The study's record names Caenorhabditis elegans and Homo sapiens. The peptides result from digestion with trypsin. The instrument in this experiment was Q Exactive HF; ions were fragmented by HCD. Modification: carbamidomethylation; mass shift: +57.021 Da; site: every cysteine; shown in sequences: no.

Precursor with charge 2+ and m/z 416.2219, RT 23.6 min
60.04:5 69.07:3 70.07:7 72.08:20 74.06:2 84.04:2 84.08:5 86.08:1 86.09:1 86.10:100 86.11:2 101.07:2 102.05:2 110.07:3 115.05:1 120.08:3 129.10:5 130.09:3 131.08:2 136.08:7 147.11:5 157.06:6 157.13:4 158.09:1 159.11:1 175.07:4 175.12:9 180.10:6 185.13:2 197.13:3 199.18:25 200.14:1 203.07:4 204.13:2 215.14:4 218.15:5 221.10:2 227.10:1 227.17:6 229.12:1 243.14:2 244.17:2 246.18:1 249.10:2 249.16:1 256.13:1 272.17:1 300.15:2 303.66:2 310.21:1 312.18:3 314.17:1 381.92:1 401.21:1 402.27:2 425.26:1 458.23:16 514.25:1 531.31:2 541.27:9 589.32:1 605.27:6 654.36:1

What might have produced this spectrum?
ILM[Oxidation]GPER
Match confidence: 90%
Next best: none in contention

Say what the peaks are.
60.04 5 unknown
69.07 3 unknown
70.07 7 imm(P)
72.08 20 unknown
74.06 2 unknown
84.04 2 imm(E-H2O)
84.08 5 unknown
86.08 1 unknown
86.09 1 unknown
86.10 100 imm(L/I)
86.11 2 unknown
101.07 2 unknown
102.05 2 imm(E)
110.07 3 unknown
115.05 1 unknown
120.08 3 unknown
129.10 5 unknown
130.09 3 unknown
131.08 2 unknown
136.08 7 unknown
147.11 5 unknown
157.06 6 unknown
157.13 4 unknown
158.09 1 y1-NH3
159.11 1 unknown
175.07 4 unknown
175.12 9 y1
180.10 6 unknown
185.13 2 unknown
197.13 3 unknown
199.18 25 a2
200.14 1 unknown
203.07 4 unknown
204.13 2 unknown
215.14 4 unknown
218.15 5 unknown
221.10 2 unknown
227.10 1 int. PE
227.17 6 b2
229.12 1 unknown
243.14 2 unknown
244.17 2 unknown
246.18 1 unknown
249.10 2 unknown
249.16 1 unknown
256.13 1 unknown
272.17 1 unknown
300.15 2 unknown
303.66 2 unknown
310.21 1 b3-CH4SO
312.18 3 unknown
314.17 1 unknown
381.92 1 unknown
401.21 1 y3
402.27 2 unknown
425.26 1 unknown
458.23 16 y4
514.25 1 unknown
531.31 2 unknown
541.27 9 y5-CH4SO
589.32 1 unknown
605.27 6 y5
654.36 1 y6-CH4SO

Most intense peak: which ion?
The signal at m/z 86.10 corresponds to imm(L/I), namely the immonium ion of leucine or isoleucine.

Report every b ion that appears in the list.
b2.